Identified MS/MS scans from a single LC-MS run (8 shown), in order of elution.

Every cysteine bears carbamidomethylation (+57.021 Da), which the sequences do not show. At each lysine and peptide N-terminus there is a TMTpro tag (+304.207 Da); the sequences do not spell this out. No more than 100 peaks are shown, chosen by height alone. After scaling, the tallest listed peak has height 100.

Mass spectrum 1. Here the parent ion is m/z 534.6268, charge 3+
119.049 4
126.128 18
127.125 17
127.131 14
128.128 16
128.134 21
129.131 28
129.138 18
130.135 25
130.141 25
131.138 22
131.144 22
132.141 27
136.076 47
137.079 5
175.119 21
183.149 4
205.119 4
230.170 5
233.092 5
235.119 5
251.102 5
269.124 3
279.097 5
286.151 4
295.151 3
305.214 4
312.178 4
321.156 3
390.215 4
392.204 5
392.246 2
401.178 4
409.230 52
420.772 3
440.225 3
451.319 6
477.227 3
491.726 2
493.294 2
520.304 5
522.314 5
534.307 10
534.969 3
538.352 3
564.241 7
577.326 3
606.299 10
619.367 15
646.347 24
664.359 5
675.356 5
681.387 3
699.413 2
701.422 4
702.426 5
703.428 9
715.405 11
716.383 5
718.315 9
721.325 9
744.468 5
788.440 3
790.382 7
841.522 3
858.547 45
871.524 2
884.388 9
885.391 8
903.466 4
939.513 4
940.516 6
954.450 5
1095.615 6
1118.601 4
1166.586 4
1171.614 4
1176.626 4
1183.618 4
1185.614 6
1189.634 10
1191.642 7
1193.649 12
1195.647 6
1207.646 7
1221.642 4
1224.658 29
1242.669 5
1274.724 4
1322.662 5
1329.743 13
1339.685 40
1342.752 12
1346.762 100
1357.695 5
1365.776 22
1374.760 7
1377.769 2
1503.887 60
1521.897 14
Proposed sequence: SGAGS[Phospho]PPGKR
Probability correct: 90%
Peak identities:
m/z 175.119: y1
m/z 858.547: y5
m/z 392.246: b1
m/z 520.304: b3
m/z 577.326: b4
m/z 744.468: y4-NH3
m/z 841.522: y5-NH3
m/z 646.347: b5-H3PO4
m/z 305.214: tag ion
m/z 126.128: reporter
m/z 127.125: reporter
m/z 127.131: reporter
m/z 128.128: reporter
m/z 128.134: reporter
m/z 129.131: reporter
m/z 129.138: reporter
m/z 130.135: reporter
m/z 130.141: reporter
m/z 131.138: reporter
m/z 131.144: reporter
m/z 132.141: reporter

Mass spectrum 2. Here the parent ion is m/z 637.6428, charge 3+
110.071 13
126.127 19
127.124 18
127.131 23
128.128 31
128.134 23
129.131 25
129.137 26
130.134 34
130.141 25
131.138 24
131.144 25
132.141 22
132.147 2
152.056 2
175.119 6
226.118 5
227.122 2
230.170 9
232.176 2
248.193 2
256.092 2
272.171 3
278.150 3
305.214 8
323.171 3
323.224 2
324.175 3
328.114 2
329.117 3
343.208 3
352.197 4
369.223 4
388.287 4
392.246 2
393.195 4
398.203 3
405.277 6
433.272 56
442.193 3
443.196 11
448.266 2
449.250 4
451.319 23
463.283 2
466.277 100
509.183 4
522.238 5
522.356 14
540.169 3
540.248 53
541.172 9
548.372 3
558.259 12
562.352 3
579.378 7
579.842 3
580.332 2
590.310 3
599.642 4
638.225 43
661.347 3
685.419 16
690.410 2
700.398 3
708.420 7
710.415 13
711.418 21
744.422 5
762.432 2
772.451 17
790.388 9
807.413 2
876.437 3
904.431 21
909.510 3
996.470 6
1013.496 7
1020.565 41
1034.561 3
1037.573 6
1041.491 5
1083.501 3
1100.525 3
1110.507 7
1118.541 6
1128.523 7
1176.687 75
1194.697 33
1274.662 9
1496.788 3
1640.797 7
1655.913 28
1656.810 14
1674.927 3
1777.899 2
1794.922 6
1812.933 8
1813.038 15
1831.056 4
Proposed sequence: SES[Phospho]AENHSYAK
Probability correct: 95%
Peak identities:
m/z 451.319: y1
m/z 522.356: y2
m/z 685.419: y3
m/z 772.451: y4
m/z 909.510: y5
m/z 392.246: b1
m/z 590.310: b3-H3PO4
m/z 661.347: b4-H3PO4
m/z 790.388: b5-H3PO4
m/z 904.431: b6-H3PO4
m/z 1041.491: b7-H3PO4
m/z 1128.523: b8-H3PO4
m/z 110.071: H immonium
m/z 305.214: tag ion
m/z 126.127: reporter
m/z 127.124: reporter
m/z 127.131: reporter
m/z 128.128: reporter
m/z 128.134: reporter
m/z 129.131: reporter
m/z 129.137: reporter
m/z 130.134: reporter
m/z 130.141: reporter
m/z 131.138: reporter
m/z 131.144: reporter
m/z 132.141: reporter
m/z 132.147: reporter

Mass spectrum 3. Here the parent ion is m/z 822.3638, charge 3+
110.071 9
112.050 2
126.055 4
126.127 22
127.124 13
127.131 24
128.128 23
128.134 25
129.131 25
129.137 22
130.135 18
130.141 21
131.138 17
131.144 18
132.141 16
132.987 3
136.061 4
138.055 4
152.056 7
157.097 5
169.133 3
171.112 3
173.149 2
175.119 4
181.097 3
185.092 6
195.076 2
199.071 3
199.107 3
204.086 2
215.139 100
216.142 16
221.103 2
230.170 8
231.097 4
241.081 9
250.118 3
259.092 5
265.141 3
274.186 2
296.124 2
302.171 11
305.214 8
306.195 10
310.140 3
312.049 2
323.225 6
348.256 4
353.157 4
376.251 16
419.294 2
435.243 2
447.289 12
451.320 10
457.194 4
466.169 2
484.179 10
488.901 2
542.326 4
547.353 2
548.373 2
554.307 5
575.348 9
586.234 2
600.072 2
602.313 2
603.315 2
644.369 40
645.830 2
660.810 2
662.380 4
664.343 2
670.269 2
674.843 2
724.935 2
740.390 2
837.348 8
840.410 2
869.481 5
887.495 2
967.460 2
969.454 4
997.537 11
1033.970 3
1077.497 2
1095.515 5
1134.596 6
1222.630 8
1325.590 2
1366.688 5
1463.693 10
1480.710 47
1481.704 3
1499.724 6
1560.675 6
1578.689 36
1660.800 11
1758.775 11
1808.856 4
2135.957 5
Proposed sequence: AAQS[Phospho]PQQHSSGDPTEEESPV
Probability correct: 99%
Peak identities:
m/z 215.139: y2
m/z 302.171: y3
m/z 376.251: b1
m/z 447.289: b2
m/z 575.348: b3
m/z 967.460: b6
m/z 1095.515: b7
m/z 1578.689: b12
m/z 644.369: b4-H3PO4
m/z 869.481: b6-H3PO4
m/z 997.537: b7-H3PO4
m/z 1077.497: b7-H2O
m/z 1134.596: b8-H3PO4
m/z 1480.710: b12-H3PO4
m/z 1560.675: b12-H2O
m/z 1758.775: b14-H2O
m/z 348.256: a1
m/z 419.294: a2
m/z 547.353: a3
m/z 157.097: internal SP-CO
m/z 171.112: internal PT-CO
m/z 181.097: internal PT-H2O
m/z 185.092: internal SP
m/z 199.107: internal PT
m/z 231.097: internal TE
m/z 241.081: internal EE-H2O
m/z 259.092: internal EE
m/z 353.157: internal QHS
m/z 457.194: internal PTEE
m/z 586.234: internal PTEEE
m/z 110.071: H immonium
m/z 305.214: tag ion
m/z 126.127: reporter
m/z 127.124: reporter
m/z 127.131: reporter
m/z 128.128: reporter
m/z 128.134: reporter
m/z 129.131: reporter
m/z 129.137: reporter
m/z 130.135: reporter
m/z 130.141: reporter
m/z 131.138: reporter
m/z 131.144: reporter
m/z 132.141: reporter
m/z 216.142: y2 M+1
m/z 1481.704: b12-H3PO4 M+1

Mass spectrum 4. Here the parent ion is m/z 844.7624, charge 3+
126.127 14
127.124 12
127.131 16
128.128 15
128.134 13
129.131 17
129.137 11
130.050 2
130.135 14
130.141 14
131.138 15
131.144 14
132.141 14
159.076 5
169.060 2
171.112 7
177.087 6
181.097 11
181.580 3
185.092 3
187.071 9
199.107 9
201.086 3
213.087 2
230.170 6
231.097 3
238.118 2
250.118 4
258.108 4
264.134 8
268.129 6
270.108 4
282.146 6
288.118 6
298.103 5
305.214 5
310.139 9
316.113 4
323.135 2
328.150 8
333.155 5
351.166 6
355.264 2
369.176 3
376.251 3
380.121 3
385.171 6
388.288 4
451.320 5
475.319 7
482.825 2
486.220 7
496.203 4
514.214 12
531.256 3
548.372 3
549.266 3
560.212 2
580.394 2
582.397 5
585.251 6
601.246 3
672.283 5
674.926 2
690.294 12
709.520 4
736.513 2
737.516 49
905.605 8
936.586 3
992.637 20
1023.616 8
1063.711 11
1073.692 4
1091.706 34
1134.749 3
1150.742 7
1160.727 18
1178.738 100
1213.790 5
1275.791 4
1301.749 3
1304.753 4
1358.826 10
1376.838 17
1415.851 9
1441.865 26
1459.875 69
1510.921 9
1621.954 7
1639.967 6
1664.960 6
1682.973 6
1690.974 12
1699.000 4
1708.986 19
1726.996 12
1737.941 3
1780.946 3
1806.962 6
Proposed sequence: KPASVSPTT[Phospho]PTSPTEGEAS
Probability correct: 85%
Could also be: KPASVSPTTPTS[Phospho]PTEGEAS (prob. 10%)
Too few site-determining ions to place the modification firmly.
Peak identities (top candidate):
m/z 177.087: y2
m/z 690.294: y7
m/z 737.516: b1
m/z 905.605: b3
m/z 992.637: b4
m/z 1091.706: b5
m/z 1178.738: b6
m/z 1275.791: b7
m/z 1376.838: b8
m/z 159.076: y2-H2O
m/z 288.118: y3-H2O
m/z 672.283: y7-H2O
m/z 1073.692: b5-H2O
m/z 1160.727: b6-H2O
m/z 1358.826: b8-H2O
m/z 1459.875: b9-H3PO4
m/z 1737.941: b11-H2O
m/z 709.520: a1
m/z 1063.711: a5
m/z 1150.742: a6
m/z 169.060: internal EG-H2O
m/z 171.112: internal PT-CO
m/z 181.097: internal PT-H2O
m/z 185.092: internal SP
m/z 187.071: internal EG
m/z 199.107: internal PT
m/z 201.086: internal EA
m/z 213.087: internal TE-H2O
m/z 231.097: internal TE
m/z 258.108: internal GEA
m/z 298.103: internal EGE-H2O
m/z 310.139: internal PTE-H2O
m/z 316.113: internal EGE
m/z 328.150: internal PTE
m/z 380.121: internal PTT[Phospho]
m/z 385.171: internal PTEG
m/z 514.214: internal PTEGE
m/z 585.251: internal PTEGEA
m/z 305.214: tag ion
m/z 126.127: reporter
m/z 127.124: reporter
m/z 127.131: reporter
m/z 128.128: reporter
m/z 128.134: reporter
m/z 129.131: reporter
m/z 129.137: reporter
m/z 130.135: reporter
m/z 130.141: reporter
m/z 131.138: reporter
m/z 131.144: reporter
m/z 132.141: reporter

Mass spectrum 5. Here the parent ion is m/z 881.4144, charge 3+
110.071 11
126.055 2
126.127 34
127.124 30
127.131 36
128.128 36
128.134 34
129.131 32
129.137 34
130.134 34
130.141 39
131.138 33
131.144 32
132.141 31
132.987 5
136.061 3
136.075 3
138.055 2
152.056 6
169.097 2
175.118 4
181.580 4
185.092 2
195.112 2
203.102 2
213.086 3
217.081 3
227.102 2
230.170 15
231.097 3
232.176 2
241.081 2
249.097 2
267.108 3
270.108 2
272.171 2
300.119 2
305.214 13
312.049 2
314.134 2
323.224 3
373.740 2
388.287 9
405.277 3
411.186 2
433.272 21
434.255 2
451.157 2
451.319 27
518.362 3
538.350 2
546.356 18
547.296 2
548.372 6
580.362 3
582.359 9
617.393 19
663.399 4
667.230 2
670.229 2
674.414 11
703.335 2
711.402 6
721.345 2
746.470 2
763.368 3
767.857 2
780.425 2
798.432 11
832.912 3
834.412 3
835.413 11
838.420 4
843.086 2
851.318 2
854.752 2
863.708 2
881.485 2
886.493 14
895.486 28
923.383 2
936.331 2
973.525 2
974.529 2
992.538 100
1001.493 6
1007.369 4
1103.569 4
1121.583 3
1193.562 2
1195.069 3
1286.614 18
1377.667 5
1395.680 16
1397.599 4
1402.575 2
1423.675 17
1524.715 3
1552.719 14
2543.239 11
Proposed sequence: QIAGPDSES[Phospho]DHEPPSEMK
Probability correct: 95%
Peak identities:
m/z 451.319: y1
m/z 582.359: y2
m/z 711.402: y3
m/z 798.432: y4
m/z 895.486: y5
m/z 992.538: y6
m/z 1121.583: y7
m/z 433.272: b1
m/z 546.356: b2
m/z 617.393: b3
m/z 674.414: b4
m/z 886.493: b6
m/z 973.525: b7
m/z 780.425: y4-H2O
m/z 974.529: y6-H2O
m/z 1103.569: y7-H2O
m/z 1286.614: b10-H3PO4
m/z 1423.675: b11-H3PO4
m/z 1552.719: b12-H3PO4
m/z 405.277: a1
m/z 518.362: a2
m/z 185.092: internal PS
m/z 195.112: internal PP
m/z 213.086: internal PD
m/z 217.081: internal SE
m/z 227.102: internal EP
m/z 249.097: internal HE-H2O
m/z 267.108: internal HE
m/z 270.108: internal GPD
m/z 300.119: internal PDS
m/z 314.134: internal PSE
m/z 411.186: internal EPPS
m/z 110.071: H immonium
m/z 305.214: tag ion
m/z 126.127: reporter
m/z 127.124: reporter
m/z 127.131: reporter
m/z 128.128: reporter
m/z 128.134: reporter
m/z 129.131: reporter
m/z 129.137: reporter
m/z 130.134: reporter
m/z 130.141: reporter
m/z 131.138: reporter
m/z 131.144: reporter
m/z 132.141: reporter

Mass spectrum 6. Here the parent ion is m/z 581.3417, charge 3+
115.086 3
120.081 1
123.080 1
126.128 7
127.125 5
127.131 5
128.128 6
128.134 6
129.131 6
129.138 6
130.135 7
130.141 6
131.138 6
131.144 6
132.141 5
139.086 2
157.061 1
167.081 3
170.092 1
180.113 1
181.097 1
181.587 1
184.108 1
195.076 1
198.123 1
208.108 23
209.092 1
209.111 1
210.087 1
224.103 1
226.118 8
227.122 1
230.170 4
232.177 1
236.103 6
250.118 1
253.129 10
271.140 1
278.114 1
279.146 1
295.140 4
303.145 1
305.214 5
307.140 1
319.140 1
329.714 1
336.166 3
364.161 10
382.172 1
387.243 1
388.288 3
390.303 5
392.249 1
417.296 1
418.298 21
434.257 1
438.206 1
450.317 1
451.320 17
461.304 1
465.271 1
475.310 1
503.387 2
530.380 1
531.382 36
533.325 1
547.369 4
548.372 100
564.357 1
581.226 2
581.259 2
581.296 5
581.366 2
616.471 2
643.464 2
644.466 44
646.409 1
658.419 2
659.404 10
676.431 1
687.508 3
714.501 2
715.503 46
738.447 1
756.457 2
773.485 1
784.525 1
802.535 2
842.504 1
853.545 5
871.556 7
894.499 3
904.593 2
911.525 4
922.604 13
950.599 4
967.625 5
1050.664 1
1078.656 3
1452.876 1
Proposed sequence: LILASS[Phospho]PQPK
Probability correct: 98%
Peak identities:
m/z 451.320: y1
m/z 548.372: y2
m/z 676.431: y3
m/z 773.485: y4
m/z 387.243: y4²⁺
m/z 418.298: b1
m/z 531.382: b2
m/z 644.466: b3
m/z 715.503: b4
m/z 802.535: b5
m/z 658.419: y3-H2O
m/z 659.404: y3-NH3
m/z 756.457: y4-NH3
m/z 842.504: y5-H3PO4
m/z 465.271: y6-H3PO4²⁺
m/z 784.525: b5-H2O
m/z 871.556: b6-H3PO4
m/z 390.303: a1
m/z 503.387: a2
m/z 616.471: a3
m/z 687.508: a4
m/z 198.123: internal PQ-CO
m/z 226.118: internal PQ
m/z 305.214: tag ion
m/z 126.128: reporter
m/z 127.125: reporter
m/z 127.131: reporter
m/z 128.128: reporter
m/z 128.134: reporter
m/z 129.131: reporter
m/z 129.138: reporter
m/z 130.135: reporter
m/z 130.141: reporter
m/z 131.138: reporter
m/z 131.144: reporter
m/z 132.141: reporter
m/z 227.122: internal PQ M+1

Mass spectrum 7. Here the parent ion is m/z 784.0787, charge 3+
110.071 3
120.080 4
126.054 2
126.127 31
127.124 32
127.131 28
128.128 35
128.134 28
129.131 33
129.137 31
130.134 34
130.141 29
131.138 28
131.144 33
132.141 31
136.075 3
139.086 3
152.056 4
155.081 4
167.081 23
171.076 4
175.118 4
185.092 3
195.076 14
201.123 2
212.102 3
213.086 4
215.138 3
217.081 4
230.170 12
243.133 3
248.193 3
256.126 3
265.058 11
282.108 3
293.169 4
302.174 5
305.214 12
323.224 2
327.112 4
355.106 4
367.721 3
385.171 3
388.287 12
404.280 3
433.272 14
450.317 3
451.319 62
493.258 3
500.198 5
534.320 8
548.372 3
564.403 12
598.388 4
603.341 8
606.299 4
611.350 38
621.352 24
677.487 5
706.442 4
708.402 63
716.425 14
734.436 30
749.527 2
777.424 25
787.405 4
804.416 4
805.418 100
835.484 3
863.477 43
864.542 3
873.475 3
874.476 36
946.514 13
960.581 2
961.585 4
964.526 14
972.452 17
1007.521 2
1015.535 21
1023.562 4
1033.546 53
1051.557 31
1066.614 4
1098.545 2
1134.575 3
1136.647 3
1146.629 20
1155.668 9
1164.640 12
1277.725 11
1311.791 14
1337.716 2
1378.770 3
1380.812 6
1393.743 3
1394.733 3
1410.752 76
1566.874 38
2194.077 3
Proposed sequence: QTSLETSILTPS[Phospho]PCK
Probability correct: 99%
Peak identities:
m/z 451.319: y1
m/z 611.350: y2
m/z 708.402: y3
m/z 972.452: y5
m/z 433.272: b1
m/z 534.320: b2
m/z 621.352: b3
m/z 734.436: b4
m/z 863.477: b5
m/z 964.526: b6
m/z 1051.557: b7
m/z 1164.640: b8
m/z 1277.725: b9
m/z 1378.770: b10
m/z 777.424: y4-H3PO4
m/z 874.476: y5-H3PO4
m/z 603.341: b3-H2O
m/z 716.425: b4-H2O
m/z 946.514: b6-H2O
m/z 1033.546: b7-H2O
m/z 1146.629: b8-H2O
m/z 706.442: a4
m/z 835.484: a5
m/z 1023.562: a7
m/z 1136.647: a8
m/z 201.123: internal SL
m/z 215.138: internal LT
m/z 243.133: internal LE
m/z 265.058: internal PS[Phospho]
m/z 305.214: tag ion
m/z 126.127: reporter
m/z 127.124: reporter
m/z 127.131: reporter
m/z 128.128: reporter
m/z 128.134: reporter
m/z 129.131: reporter
m/z 129.137: reporter
m/z 130.134: reporter
m/z 130.141: reporter
m/z 131.138: reporter
m/z 131.144: reporter
m/z 132.141: reporter

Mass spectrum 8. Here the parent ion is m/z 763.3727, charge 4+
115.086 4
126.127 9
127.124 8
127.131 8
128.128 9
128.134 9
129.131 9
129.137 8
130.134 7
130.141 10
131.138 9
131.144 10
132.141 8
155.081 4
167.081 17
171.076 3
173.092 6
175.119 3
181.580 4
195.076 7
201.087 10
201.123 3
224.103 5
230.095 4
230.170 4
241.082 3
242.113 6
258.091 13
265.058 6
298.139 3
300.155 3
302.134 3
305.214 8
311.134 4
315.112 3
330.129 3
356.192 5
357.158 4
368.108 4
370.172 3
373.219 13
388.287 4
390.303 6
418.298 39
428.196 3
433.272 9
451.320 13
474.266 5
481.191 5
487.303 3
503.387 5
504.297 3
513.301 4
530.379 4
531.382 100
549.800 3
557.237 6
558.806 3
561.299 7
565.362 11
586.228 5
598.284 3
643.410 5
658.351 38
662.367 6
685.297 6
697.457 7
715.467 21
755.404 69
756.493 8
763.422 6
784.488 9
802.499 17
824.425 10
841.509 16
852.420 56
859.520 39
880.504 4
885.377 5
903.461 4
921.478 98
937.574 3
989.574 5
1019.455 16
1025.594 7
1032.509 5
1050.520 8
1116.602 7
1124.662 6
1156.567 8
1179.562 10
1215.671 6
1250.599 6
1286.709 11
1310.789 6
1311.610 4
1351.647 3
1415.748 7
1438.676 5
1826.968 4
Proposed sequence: LLPSSGPCVAEVSTAEEPS[Phospho]PPSTPTR
Probability correct: 99%
Peak identities:
m/z 175.119: y1
m/z 373.219: y3
m/z 474.266: y4
m/z 561.299: y5
m/z 658.351: y6
m/z 755.404: y7
m/z 1019.455: y9
m/z 418.298: b1
m/z 531.382: b2
m/z 715.467: b4
m/z 802.499: b5
m/z 859.520: b6
m/z 1116.602: b8
m/z 1215.671: b9
m/z 1286.709: b10
m/z 1415.748: b11
m/z 356.192: y3-NH3
m/z 824.425: y8-H3PO4
m/z 921.478: y9-H3PO4
m/z 1050.520: y10-H3PO4
m/z 1179.562: y11-H3PO4
m/z 1250.599: y12-H3PO4
m/z 1351.647: y13-H3PO4
m/z 1438.676: y14-H3PO4
m/z 697.457: b4-H2O
m/z 784.488: b5-H2O
m/z 841.509: b6-H2O
m/z 390.303: a1
m/z 503.387: a2
m/z 155.081: internal GP
m/z 173.092: internal TA
m/z 201.087: internal AE
m/z 224.103: internal SGP-H2O
m/z 230.095: internal PC-CO
m/z 242.113: internal SGP
m/z 258.091: internal PC
m/z 265.058: internal PS[Phospho]
m/z 300.155: internal VAE
m/z 302.134: internal TAE
m/z 315.112: internal GPC
m/z 330.129: internal AEE
m/z 357.158: internal PCV
m/z 428.196: internal PCVA
m/z 557.237: internal PCVAE
m/z 586.228: internal PSSGPC
m/z 305.214: tag ion
m/z 126.127: reporter
m/z 127.124: reporter
m/z 127.131: reporter
m/z 128.128: reporter
m/z 128.134: reporter
m/z 129.131: reporter
m/z 129.137: reporter
m/z 130.134: reporter
m/z 130.141: reporter
m/z 131.138: reporter
m/z 131.144: reporter
m/z 132.141: reporter

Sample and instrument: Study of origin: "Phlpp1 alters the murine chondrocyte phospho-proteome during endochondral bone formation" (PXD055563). The sample was taken from Mus musculus. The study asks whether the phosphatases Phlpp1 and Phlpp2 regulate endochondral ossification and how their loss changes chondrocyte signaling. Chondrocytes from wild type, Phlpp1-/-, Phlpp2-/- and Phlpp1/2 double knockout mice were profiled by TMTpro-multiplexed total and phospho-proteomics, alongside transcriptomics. The protease used was trypsin. For these measurements the instrument was Orbitrap Fusion Lumos.